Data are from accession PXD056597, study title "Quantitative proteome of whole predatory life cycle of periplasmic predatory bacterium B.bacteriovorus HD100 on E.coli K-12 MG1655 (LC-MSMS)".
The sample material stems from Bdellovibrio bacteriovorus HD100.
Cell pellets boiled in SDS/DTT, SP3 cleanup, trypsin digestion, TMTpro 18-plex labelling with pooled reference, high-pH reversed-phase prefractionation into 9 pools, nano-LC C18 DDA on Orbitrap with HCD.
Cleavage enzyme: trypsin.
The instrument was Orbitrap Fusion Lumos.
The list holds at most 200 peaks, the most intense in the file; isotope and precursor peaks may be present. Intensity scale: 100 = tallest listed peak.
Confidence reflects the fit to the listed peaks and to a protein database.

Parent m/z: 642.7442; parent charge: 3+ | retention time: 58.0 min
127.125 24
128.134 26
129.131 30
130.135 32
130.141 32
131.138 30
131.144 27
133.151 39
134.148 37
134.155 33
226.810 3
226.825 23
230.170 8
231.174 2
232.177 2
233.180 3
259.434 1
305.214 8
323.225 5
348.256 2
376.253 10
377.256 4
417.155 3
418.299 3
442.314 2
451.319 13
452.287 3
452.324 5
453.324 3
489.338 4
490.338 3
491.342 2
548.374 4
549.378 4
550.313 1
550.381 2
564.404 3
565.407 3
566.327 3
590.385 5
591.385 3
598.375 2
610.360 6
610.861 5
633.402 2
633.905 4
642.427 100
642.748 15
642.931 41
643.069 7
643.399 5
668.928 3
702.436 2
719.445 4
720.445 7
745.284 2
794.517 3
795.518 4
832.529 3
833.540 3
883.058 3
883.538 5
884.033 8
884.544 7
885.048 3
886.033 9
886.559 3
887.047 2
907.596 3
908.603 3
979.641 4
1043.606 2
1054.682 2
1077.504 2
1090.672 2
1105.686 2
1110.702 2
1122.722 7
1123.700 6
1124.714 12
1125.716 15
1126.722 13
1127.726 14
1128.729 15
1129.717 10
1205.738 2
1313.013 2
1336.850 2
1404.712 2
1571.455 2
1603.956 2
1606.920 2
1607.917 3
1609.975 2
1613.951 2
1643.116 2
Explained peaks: reporter ion (127.125), reporter ion (128.134), reporter ion (129.131), reporter ion (130.135), reporter ion (130.141), reporter ion (131.138), reporter ion (131.144), reporter ion (133.151), reporter ion (134.148), reporter ion (134.155), cleaved tag (305.214), b1 (418.299), y2++ (442.314), y1 (451.319), y1 iso1 (452.324), y1 iso2 (453.324), b3 (590.385), b3 iso1 (591.385), p+++ (642.748), y6++ (668.928), b7 (1043.606), y6 (1336.850)
Proposed peptide: [+304.2071]-LTAPIQDK[+304.2071]K[+304.2071] (good); alternatively [+304.2071]-LATPIQDK[+304.2071]K[+304.2071] (speculative)
Two adjacent residues could be the other way round.
Mods: a TMTpro tag on the N-terminus, a TMTpro tag on K8 and a TMTpro tag on K9 | Chemical formula: C69[13C]21H155N15[15N]6O23 | Theoretical neutral mass: 1925.2131 Da | Explained intensity: 44% | Bonds covered: 4 of 8 | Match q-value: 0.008 | Protein: Adventurous gliding motility protein U (agmU, Q6MMZ1) | Organism: Bdellovibrio bacteriovorus | Precursor neutral mass: 1925.211 Da